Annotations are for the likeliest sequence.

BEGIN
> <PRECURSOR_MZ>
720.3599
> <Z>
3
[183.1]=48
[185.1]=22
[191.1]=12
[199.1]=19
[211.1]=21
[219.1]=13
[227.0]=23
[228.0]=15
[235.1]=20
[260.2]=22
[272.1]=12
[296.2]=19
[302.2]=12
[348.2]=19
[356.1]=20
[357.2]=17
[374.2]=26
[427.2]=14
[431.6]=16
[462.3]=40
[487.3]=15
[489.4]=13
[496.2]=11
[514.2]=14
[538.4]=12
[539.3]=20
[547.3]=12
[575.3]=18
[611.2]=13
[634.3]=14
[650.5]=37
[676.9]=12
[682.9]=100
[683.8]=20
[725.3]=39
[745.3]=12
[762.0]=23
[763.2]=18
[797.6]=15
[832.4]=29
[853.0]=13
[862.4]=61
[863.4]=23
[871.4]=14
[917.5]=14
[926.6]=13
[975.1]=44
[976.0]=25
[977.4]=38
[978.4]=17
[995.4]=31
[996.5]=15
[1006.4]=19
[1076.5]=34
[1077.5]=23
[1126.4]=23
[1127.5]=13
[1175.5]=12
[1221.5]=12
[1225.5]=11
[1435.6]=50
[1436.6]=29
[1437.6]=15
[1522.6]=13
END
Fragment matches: {"185.1": "y1", "539.3": "y5", "725.3": "y7", "862.4": "y8", "977.4": "y9", "489.4": "y9 2+", "1076.5": "y10", "1175.5": "y11", "1435.6": "y13", "1522.6": "y14", "762.0": "y14 2+", "797.6": "y15 2+", "575.3": "y16 3+", "926.6": "y17 2+", "975.1": "y18 2+", "650.5": "y18 3+", "682.9": "y19 3+", "211.1": "b2", "853.0": "y16-H2O 2+", "917.5": "y17-H2O 2+", "183.1": "a2", "863.4": "y8 M+1", "978.4": "y9 M+1", "1077.5": "y10 M+1", "1436.6": "y13 M+1"}
ID: LPPEEASPYVVDHGESGPLR[+10.0083] [confident, 99%]
Modifications: a heavy SILAC label on R20
Calculated monoisotopic mass: 2158.0570 Da
Precursor mass error: +0.4 ppm
Explained intensity: 52%
Cleavages seen: 14 of 19
Neutral mass: 2158.058 Da
Residues whose order the peaks leave open: P8-Y9, G14-E15, S16-L19

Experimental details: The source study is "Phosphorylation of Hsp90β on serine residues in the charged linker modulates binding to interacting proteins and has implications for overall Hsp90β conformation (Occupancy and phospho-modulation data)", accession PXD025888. Organism: Homo sapiens. Analysis was carried out on Orbitrap Fusion. Fragment m/z values are accurate only to about 0.5.